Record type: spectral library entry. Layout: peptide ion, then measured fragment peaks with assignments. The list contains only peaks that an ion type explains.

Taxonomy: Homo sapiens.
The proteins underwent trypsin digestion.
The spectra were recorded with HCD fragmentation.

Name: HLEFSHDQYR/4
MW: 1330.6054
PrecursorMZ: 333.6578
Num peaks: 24
110.071 70 immonium H
120.081 100 immonium F
136.075 16 immonium Y
158.092 8 y1-NH3
175.119 48 y1
197.103 4 int. SH-CO
207.087 13 int. SH-H2O
223.155 56 a2
225.096 23 int. SH
251.123 4 b6+++
251.150 97 b2
338.181 17 y2
351.153 8 y5-NH3++
359.664 21 y5++
362.181 46 b3-H2O
380.193 7 b3
394.671 13 y6-NH3++
403.182 36 y6++
424.686 7 b7-H2O++
449.213 34 y3-NH3
466.241 16 y3
467.713 16 y7-H2O++
564.238 14 y4-NH3
581.267 45 y4
Confidence in the match: 0.99